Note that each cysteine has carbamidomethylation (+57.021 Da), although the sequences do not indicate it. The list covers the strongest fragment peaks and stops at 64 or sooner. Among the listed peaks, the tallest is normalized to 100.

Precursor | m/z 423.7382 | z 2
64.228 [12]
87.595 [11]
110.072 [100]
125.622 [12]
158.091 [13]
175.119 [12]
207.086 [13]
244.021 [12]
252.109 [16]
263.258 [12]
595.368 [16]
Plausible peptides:
1. HNGLIHR | 90%
Modified residues: none; Error: -0.2 ppm; Share of listed intensity explained: 69%; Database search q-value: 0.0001; Organism: Bacillus atrophaeus; Order not shown by the fragments: H1-N2, G3-H6
Ion assignments: imm(H) = 110.072, y1-NH3 = 158.091, y1 = 175.119, b2 = 252.109, y5 = 595.368

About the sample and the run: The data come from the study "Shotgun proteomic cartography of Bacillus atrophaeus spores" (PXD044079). Material from Bacillus atrophaeus ATCC 9372 was analysed. Experimental condition: strain: ATCC 9372; material: spores; extract: SDS-PAGE single band, trypsin digest. Enzyme: trypsin. Acquisition instrument: Q Exactive HF.